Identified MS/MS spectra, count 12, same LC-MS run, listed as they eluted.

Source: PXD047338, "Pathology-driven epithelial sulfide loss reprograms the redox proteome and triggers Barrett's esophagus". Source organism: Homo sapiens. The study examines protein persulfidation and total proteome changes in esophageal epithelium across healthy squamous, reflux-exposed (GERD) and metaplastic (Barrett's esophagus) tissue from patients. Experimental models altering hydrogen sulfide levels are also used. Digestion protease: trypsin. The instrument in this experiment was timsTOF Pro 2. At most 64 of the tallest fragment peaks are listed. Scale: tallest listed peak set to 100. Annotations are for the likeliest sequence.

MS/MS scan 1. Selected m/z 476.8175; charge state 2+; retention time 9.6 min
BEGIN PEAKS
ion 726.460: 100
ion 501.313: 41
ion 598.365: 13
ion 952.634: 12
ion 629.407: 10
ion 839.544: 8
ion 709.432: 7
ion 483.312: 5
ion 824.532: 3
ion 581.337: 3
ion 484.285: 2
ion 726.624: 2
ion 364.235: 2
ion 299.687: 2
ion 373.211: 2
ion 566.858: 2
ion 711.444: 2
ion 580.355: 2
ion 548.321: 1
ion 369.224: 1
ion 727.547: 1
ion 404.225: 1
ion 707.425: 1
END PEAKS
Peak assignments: 483.31 is y4-18, 484.29 is y4-17, 501.31 is y4, 580.36 is internal PKPTR, 629.41 is y5, 709.43 is y6-17, 726.46 is y6, 839.54 is y7, 952.63 is precursor
Sequence: ILPKPTRK
Estimated confidence: very high, 99%
Calculated mass: 951.6229 Da
Precursor mass error: -2.6 ppm
Intensity explained: 84%
Stretches of unproven order: P5-K8

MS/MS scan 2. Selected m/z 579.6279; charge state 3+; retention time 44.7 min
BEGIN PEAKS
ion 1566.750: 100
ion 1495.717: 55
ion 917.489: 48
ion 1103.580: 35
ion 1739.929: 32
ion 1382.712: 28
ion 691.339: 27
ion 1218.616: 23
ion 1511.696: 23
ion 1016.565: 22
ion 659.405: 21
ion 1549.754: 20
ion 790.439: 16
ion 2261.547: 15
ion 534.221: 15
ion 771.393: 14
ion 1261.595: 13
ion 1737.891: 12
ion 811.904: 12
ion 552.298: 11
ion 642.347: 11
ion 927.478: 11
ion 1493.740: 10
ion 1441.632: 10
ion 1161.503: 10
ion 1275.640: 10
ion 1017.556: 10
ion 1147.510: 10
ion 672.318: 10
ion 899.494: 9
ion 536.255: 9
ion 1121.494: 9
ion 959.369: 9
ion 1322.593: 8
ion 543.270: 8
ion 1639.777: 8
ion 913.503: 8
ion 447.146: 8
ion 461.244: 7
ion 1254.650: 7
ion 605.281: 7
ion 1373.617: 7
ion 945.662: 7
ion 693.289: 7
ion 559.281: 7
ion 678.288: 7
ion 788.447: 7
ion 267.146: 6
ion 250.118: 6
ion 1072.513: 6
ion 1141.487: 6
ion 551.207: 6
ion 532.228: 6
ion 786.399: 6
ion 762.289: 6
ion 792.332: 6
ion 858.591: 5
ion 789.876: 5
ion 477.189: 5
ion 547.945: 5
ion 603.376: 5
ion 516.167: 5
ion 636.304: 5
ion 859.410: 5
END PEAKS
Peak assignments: 552.30 is y10^2, 659.41 is y6, 691.34 is y12^2, 788.45 is y7, 917.49 is y8, 1016.57 is y9, 1103.58 is y10, 1218.62 is y11, 1495.72 is y13, 1566.75 is y14
Sequence: AVANYDSVEEGEKVVK
Estimated confidence: very high, 99%
Calculated mass: 1735.8628 Da
Precursor mass error: -0.6 ppm
Intensity explained: 40%
Stretches of unproven order: A1-V2, G11-K16

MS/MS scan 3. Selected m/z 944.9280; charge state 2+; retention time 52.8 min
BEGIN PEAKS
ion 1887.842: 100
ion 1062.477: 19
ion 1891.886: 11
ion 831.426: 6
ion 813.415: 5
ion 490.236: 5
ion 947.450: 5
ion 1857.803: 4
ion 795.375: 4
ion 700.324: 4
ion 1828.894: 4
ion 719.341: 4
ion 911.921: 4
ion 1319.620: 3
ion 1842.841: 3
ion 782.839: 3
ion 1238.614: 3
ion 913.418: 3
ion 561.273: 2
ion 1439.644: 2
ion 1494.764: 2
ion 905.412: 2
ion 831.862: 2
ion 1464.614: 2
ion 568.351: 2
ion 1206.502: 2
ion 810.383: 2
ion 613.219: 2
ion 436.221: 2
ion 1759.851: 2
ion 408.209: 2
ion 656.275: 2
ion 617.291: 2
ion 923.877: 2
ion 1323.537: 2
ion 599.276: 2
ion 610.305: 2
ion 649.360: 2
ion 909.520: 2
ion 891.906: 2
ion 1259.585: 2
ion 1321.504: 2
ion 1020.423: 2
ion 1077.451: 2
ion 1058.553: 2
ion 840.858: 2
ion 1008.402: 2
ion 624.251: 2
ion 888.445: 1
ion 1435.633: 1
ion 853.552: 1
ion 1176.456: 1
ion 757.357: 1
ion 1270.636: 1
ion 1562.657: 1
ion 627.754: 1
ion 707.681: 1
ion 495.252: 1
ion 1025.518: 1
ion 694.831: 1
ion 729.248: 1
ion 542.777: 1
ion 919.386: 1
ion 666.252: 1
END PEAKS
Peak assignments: 490.24 is y6, 561.27 is y7, 568.35 is b6, 719.34 is y9, 795.38 is b8-17, 905.41 is y11, 1020.42 is y12, 1077.45 is y13, 1206.50 is y14, 1321.50 is y15, 1439.64 is b16-17, 1562.66 is y18
Sequence: NLVGALDEGDGESAAGSGGGR
Estimated confidence: high, 90%
Calculated mass: 1887.8559 Da
Precursor mass error: -7.6 ppm
Intensity explained: 12%
Stretches of unproven order: N1-V3, G4-L6, G11-E12, S13-A14, G16-R21

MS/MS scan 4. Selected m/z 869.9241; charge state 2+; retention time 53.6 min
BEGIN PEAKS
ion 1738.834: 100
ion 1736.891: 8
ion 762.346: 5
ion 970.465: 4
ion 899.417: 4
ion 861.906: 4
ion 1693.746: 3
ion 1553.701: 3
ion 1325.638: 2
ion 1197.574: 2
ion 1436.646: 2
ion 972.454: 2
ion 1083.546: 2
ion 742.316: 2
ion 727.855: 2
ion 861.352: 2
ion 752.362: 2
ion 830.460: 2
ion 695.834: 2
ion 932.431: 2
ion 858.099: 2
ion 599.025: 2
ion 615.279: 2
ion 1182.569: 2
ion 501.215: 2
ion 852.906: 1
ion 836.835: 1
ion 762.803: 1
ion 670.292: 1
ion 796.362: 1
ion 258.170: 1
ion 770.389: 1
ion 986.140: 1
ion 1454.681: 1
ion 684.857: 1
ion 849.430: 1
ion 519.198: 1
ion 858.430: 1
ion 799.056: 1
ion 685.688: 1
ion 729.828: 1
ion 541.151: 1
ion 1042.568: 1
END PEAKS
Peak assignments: 615.28 is y6, 752.36 is b6-17, 762.35 is y7, 899.42 is y8, 970.47 is y9, 1083.55 is y10, 1197.57 is y11, 1325.64 is y12, 1436.65 is y13-17, 1738.83 is precursor
Sequence: WVQQNIAHFGGNPDR
Estimated confidence: high, 90%
Calculated mass: 1737.8336 Da
Precursor mass error: +0.1 ppm
Intensity explained: 68%
Stretches of unproven order: W1-Q3, G10-R15

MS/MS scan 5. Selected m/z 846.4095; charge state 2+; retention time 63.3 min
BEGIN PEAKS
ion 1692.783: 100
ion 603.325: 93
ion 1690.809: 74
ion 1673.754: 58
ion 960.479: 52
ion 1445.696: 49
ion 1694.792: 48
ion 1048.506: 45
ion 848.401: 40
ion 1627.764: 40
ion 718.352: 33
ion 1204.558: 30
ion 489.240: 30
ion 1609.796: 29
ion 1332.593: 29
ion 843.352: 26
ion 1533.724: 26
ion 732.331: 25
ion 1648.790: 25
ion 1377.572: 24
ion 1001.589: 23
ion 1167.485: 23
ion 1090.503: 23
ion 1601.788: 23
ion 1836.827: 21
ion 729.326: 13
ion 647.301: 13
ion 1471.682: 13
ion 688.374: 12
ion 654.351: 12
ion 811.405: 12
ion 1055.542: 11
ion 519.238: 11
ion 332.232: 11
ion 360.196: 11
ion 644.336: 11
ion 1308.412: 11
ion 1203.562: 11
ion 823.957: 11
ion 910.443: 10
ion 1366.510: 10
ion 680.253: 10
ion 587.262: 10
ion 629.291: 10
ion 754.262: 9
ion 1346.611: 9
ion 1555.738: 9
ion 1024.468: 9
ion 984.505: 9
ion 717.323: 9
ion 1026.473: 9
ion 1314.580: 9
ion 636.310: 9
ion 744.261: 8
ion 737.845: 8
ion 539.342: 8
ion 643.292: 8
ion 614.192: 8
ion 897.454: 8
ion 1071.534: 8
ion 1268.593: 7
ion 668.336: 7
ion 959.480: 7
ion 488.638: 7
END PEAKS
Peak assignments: 360.20 is b3, 489.24 is b4, 603.33 is y5, 654.35 is y6-64, 718.35 is y6, 732.33 is b6, 910.44 is b8-64, 960.48 is y8, 1071.53 is y9-18, 1203.56 is y10, 1314.58 is y11-18, 1332.59 is y11, 1445.70 is y12
Sequence: M[+15.9949]VIENELEDPAIM[+15.9949]R
Estimated confidence: high, 90%
Calculated mass: 1690.7906 Da
Precursor mass error: +8.2 ppm
Intensity explained: 27%
Stretches of unproven order: M1-V2, N5-E6, L7-E8, P10-R14

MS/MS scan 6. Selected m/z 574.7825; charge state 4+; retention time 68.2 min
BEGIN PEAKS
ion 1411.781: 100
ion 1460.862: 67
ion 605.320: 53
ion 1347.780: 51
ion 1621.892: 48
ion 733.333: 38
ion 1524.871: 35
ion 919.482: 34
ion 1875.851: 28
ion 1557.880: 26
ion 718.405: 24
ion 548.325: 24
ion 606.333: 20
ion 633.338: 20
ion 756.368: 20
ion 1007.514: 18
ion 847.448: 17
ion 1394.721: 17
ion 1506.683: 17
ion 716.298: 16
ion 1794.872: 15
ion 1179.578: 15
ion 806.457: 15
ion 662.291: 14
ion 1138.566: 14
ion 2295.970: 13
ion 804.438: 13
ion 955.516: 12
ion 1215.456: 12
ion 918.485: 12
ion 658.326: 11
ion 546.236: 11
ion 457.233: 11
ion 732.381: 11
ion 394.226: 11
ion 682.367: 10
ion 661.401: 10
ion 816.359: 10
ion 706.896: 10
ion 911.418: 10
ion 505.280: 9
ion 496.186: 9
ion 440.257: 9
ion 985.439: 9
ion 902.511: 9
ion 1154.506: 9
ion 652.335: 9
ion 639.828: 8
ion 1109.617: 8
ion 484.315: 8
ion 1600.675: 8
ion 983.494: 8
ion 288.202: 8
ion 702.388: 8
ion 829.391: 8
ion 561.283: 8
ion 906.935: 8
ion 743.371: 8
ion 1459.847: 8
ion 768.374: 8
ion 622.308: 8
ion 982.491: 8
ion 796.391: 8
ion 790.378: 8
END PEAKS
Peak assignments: 288.20 is y2, 548.33 is y4, 622.31 is y10^2, 633.34 is b6, 661.40 is y5, 796.39 is b7, 911.42 is b8, 955.52 is y8-64, 1138.57 is y9-18, 1875.85 is y16
Sequence: AVIHPDYDAASHDQDIM[+15.9949]LLR
Estimated confidence: high, 90%
Calculated mass: 2295.0954 Da
Precursor mass error: +2.4 ppm
Intensity explained: 13%
Stretches of unproven order: A1-H4, P5-D6, S11-D15, M17-L18, L19-R20

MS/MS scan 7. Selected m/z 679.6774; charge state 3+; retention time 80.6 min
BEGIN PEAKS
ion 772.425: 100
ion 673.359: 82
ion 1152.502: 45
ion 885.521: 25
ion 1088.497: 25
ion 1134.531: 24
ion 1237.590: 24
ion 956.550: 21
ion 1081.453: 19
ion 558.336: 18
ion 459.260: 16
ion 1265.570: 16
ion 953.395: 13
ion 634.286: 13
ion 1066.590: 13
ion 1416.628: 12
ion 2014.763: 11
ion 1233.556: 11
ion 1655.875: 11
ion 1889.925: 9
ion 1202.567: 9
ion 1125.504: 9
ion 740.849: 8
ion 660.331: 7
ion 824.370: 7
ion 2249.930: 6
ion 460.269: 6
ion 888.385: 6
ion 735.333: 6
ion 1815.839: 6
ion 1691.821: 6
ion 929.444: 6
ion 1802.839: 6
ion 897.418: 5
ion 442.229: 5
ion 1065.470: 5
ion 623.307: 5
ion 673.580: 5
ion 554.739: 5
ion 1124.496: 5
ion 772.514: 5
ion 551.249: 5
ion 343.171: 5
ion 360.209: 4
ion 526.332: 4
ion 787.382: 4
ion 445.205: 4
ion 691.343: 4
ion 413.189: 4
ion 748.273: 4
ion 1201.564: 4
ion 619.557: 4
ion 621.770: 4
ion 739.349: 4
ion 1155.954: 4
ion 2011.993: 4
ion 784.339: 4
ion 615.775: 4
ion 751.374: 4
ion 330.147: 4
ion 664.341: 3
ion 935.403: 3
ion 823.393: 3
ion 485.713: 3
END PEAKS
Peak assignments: 330.15 is b3-17, 343.17 is y3-17, 442.23 is internal EQAI, 459.26 is y4, 558.34 is y5, 673.36 is y6, 772.43 is y7, 824.37 is b8, 885.52 is y8, 935.40 is b9-18, 953.40 is b9, 956.55 is y9, 1066.59 is y10-18, 1081.45 is b10, 1088.50 is b11-64, 1124.50 is a11, 1152.50 is b11, 1265.57 is b12
Sequence: AM[+15.9949]KGFGTDEQAIVDVVANR
Estimated confidence: high, 90%
Calculated mass: 2035.9997 Da
Precursor mass error: +5.2 ppm
Intensity explained: 58%
Stretches of unproven order: A1-D8, V16-R19

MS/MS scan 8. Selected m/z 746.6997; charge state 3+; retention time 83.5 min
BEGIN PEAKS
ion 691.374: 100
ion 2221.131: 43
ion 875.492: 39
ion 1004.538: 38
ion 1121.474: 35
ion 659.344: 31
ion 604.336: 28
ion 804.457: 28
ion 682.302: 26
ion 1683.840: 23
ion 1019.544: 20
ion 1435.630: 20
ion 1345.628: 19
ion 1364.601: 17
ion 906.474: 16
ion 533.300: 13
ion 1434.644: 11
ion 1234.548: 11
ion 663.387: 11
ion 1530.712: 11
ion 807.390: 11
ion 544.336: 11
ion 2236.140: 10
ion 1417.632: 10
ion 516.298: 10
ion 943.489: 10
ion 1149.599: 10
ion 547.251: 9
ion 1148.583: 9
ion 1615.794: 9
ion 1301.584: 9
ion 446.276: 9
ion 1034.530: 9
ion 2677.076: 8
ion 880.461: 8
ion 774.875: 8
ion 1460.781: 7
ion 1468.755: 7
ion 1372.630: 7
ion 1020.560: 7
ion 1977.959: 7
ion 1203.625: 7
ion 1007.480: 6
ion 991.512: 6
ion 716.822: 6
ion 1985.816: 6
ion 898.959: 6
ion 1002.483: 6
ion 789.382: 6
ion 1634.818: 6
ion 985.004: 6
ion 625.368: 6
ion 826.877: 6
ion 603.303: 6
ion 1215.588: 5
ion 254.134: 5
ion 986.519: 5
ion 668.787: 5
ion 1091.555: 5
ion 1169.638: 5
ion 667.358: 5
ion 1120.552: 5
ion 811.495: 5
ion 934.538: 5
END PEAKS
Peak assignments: 446.28 is y4, 533.30 is y5, 604.34 is y6, 682.30 is b12^2, 691.37 is y7, 804.46 is y8, 875.49 is y9, 986.52 is y10-18, 1004.54 is y10, 1121.47 is b10, 1234.55 is b11, 1417.63 is b13-17, 1434.64 is b13, 1530.71 is b14-17
Sequence: VEKDTM[+15.9949]SDQALEALSASLGTR
Estimated confidence: high, 90%
Calculated mass: 2237.0845 Da
Precursor mass error: -3.2 ppm
Intensity explained: 43%
Stretches of unproven order: V1-A10, L18-R21

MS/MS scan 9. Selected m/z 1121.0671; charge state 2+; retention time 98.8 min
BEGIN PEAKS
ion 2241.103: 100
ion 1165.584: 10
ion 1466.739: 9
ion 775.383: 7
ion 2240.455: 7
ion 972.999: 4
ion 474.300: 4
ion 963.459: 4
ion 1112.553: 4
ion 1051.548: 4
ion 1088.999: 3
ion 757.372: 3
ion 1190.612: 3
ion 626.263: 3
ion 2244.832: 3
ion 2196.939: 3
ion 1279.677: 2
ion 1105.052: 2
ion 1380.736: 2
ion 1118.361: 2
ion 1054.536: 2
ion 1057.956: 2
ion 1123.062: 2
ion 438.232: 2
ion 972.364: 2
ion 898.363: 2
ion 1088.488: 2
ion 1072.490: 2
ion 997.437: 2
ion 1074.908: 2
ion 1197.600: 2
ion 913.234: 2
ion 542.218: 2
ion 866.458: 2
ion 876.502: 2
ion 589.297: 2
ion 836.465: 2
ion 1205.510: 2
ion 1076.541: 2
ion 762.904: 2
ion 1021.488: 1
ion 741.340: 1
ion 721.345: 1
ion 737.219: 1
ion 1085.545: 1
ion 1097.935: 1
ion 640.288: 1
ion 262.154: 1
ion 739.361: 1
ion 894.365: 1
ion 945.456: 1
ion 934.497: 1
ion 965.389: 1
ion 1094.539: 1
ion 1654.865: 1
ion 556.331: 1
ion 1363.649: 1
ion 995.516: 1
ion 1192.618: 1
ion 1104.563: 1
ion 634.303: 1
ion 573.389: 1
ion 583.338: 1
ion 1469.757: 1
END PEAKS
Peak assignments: 262.15 is y2, 474.30 is y4, 757.37 is b8-18, 775.38 is b8, 945.46 is b10-18, 963.46 is b10, 1051.55 is y9, 1076.54 is b11, 1112.55 is precursor-17^2, 1165.58 is y10, 1190.61 is b12, 1466.74 is y13
Sequence: ISVSSDSVSTLNSEDFVLVSR
Estimated confidence: high, 90%
Calculated mass: 2240.1172 Da
Precursor mass error: +1.1 ppm
Intensity explained: 21%
Stretches of unproven order: I1-V8, S9-T10, S13-V17, L18-V19, S20-R21

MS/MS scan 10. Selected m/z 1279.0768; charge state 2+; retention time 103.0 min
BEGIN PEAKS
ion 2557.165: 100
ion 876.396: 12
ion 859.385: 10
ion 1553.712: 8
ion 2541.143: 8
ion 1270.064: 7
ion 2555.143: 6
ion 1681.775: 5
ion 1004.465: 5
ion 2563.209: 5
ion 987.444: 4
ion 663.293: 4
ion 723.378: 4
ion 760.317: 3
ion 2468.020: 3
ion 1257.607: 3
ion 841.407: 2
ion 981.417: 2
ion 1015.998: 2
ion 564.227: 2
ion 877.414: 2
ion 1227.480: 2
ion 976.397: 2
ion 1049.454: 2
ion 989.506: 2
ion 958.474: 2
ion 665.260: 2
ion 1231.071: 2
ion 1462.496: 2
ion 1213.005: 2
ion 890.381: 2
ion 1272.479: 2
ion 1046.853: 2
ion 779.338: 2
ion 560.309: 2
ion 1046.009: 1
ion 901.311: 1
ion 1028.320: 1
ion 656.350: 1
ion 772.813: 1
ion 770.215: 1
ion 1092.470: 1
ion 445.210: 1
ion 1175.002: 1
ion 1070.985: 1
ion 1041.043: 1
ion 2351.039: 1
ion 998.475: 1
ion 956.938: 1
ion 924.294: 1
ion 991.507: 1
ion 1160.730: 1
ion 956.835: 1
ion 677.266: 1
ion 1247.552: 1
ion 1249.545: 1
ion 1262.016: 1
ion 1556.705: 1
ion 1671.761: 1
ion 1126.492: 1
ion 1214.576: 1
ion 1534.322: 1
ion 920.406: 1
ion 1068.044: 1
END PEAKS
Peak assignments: 560.31 is y5, 564.23 is b5, 663.29 is b6, 723.38 is y6, 760.32 is b7-17, 859.39 is b8-17, 876.40 is b8, 987.44 is b9-17, 1004.47 is b9, 1270.06 is precursor-18^2, 1553.71 is y13, 1681.78 is y14, 2557.17 is precursor
Sequence: DGDYIVNVQPIDDGWM[+15.9949]YGTVQR
Estimated confidence: high, 90%
Calculated mass: 2556.1591 Da
Precursor mass error: -7.8 ppm
Intensity explained: 64%
Stretches of unproven order: D1-I5, N7-V8, P10-M16, G18-R22

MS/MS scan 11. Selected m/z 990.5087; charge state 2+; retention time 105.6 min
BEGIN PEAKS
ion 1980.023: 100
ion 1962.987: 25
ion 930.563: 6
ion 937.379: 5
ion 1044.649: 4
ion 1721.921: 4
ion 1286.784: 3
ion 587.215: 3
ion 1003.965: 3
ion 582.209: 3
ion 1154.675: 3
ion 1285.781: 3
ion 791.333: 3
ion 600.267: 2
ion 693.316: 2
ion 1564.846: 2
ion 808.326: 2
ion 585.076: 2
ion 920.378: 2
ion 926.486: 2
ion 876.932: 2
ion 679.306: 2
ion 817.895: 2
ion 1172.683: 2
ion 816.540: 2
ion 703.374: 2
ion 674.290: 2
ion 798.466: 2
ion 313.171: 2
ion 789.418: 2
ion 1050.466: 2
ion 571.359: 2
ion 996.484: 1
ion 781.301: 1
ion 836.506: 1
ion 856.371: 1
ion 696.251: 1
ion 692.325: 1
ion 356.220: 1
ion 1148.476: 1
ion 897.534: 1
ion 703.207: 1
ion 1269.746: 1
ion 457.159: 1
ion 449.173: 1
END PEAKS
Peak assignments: 808.33 is b7, 930.56 is y8, 937.38 is b8, 1050.47 is b9, 1154.68 is y10-18, 1172.68 is y10, 1285.78 is y11, 1286.78 is y11 iso1, 1721.92 is y15, 1980.02 is precursor
Sequence: EEASDYLELDTIKNLVK
Estimated confidence: high, 90%
Calculated mass: 1979.0099 Da
Precursor mass error: -3.6 ppm
Intensity explained: 60%
Stretches of unproven order: A3-Y6, D10-K17

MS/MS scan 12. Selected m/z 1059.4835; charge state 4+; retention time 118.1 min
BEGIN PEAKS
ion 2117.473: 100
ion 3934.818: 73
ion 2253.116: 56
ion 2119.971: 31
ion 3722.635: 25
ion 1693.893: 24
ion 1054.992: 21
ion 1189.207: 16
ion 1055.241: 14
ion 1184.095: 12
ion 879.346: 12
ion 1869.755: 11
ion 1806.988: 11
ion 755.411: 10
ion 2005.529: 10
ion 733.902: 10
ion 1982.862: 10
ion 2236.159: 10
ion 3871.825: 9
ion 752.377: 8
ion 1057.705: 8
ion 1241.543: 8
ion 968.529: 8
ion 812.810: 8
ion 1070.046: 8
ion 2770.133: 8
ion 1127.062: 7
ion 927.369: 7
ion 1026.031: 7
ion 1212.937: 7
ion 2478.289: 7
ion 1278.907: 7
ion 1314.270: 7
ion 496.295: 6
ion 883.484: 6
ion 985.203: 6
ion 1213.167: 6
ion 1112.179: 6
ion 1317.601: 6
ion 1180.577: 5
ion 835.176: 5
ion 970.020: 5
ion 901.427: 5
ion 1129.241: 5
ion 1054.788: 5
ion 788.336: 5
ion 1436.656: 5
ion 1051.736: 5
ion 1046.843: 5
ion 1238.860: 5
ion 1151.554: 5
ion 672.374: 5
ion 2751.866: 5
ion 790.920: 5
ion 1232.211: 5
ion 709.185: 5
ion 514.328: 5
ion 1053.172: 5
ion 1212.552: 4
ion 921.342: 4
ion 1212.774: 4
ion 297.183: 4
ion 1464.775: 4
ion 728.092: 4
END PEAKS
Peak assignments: 496.30 is b4-18, 672.37 is b6, 755.41 is y7, 790.92 is y14^2, 883.48 is y8, 901.43 is b8, 968.53 is y17^2, 1026.03 is y18^2, 1054.99 is precursor-18^4, 1055.24 is precursor-17^4, 1112.18 is y29^3, 1127.06 is y20^2, 1278.91 is y34^3, 1693.89 is y15, 1806.99 is y16, 1869.76 is b16, 1982.86 is b17, 2253.12 is y20, 2770.13 is b24
Sequence: LWTLSANDM[+15.9949]EDDSM[+15.9949]DLIDSDELLDPEDLKKPDPASLR
Estimated confidence: high, 90%
Calculated mass: 4233.9457 Da
Precursor mass error: -9.6 ppm
Intensity explained: 31%
Stretches of unproven order: L1-T3, L4-A6, N7-D8, M9-L16, D18-S19, P25-K29, P31-R37